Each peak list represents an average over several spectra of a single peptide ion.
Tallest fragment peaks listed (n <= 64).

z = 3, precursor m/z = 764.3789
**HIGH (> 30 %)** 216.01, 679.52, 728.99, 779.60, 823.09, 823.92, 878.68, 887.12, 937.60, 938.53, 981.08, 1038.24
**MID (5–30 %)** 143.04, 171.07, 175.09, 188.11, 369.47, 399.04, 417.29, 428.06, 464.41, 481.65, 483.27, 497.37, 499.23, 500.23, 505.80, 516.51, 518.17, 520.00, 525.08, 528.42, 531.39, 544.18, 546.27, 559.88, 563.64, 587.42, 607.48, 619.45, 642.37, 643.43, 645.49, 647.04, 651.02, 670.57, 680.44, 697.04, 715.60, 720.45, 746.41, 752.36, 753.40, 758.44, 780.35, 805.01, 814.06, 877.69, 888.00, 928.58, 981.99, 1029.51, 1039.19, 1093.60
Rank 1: NTNSTQ[+0.9840]STVGSSAPSISSRPVGR, probability 85%; alternatively NTN[+0.9840]STQSTVGSSAPSISSRPVGR, probability 10%
The fragments leave the site open.
Mods: deamidation on Q6; Calculated monoisotopic mass: 2290.1149 Da; Explained intensity: 49%; Bonds covered: 13 of 22
Identified fragments, taking the likeliest candidate:
y1	175.09
a2	188.11
b2	216.01
b4	417.29
b5-H2O	500.23
b5	518.17
y10²⁺	528.42
y12²⁺	607.48
y13²⁺	651.02
y14²⁺	679.52
y15²⁺	728.99
y7	758.44
y16²⁺	779.60
y17²⁺	823.09
y18²⁺	887.12
b20²⁺	981.08
y21²⁺	1038.24

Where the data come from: In terms of species, the sample is from Zea mays. The spectra were recorded with HCD fragmentation. Fragment tolerance: 0.5 m/z.